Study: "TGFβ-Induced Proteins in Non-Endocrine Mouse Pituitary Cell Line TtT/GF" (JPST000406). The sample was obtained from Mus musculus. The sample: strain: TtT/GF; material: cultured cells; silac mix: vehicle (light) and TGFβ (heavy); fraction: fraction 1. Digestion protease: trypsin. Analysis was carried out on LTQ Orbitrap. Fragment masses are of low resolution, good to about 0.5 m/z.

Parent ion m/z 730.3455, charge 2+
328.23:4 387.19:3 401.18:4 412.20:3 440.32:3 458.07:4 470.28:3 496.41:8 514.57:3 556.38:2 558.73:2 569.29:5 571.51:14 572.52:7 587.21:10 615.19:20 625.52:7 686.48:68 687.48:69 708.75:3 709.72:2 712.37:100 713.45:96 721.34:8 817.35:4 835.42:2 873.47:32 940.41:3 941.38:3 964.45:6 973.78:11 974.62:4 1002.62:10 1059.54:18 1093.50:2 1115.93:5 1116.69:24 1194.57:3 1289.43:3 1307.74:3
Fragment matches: {"y4": 496.41, "y5": 625.52, "y7": 873.47, "y8": 1002.62, "y9": 1059.54, "y10": 1116.69, "y10++": 558.73, "y11++": 615.19, "b4": 401.18, "b5": 458.07, "b6": 587.21, "b8": 835.42, "b9": 964.45, "b10": 1093.50, "b11": 1194.57, "b12": 1307.74, "b5-H2O": 440.32, "b6-H2O": 569.29, "b8-H2O": 817.35, "prec-H2O++": 721.34}
Putative peptide: DDLGGEFTEETIK[Label:13C(6)]
Confidence in the match: 0.99
Close rivals: -
PTMs: a heavy SILAC label on K13
Elemental formula: C56[13C]6H96N14O26
Calculated monoisotopic mass: 1458.6821 Da
Precursor mass error: -3.9 ppm
Intensity explained: 30%
Cleavages seen: 10 of 12
Protein's organism: Mus musculus
Observed mass: 1458.676 Da
Order not shown by the fragments: F7-T8